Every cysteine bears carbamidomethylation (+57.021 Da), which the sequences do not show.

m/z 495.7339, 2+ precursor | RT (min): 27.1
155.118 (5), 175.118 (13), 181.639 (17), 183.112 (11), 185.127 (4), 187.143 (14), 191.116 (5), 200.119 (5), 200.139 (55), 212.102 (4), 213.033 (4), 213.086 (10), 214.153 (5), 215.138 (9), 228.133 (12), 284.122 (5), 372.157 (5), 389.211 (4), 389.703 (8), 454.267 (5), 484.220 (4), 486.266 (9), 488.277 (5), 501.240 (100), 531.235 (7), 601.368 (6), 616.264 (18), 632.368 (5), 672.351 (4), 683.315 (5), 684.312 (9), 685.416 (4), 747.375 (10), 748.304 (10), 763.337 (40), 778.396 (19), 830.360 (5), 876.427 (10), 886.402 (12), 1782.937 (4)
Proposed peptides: {"NLFDPNDR": "99%"}
Molecular formula: C42H63N13O15 | Calculated mass: 989.4567 Da | Precursor mass error: -3.4 ppm | Matched intensity: 56% | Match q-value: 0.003 | Protein: Alpha-mannosidase (AMS1, P22855) | Position in protein: 248-255 | Observed mass: 989.453 Da | Order not shown by the fragments: P5-D7
Annotation: {"175.118": "y1", "200.139": "a2", "212.102": "internal PN", "213.086": "internal DP", "228.133": "b2", "484.220": "y4-NH3", "501.240": "y4", "616.264": "y5", "683.315": "b6-H2O", "763.337": "y6", "876.427": "y7"}

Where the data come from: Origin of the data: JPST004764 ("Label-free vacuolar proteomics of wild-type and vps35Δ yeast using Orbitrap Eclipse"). Sampled organism(s): Saccharomyces cerevisiae. Conditions of this sample: strain: BY4741; material: isolated vacuoles; genotype: wild type; time: stationary phase. Enzyme: trypsin. Spectra from Orbitrap Eclipse, fragmentation method HCD.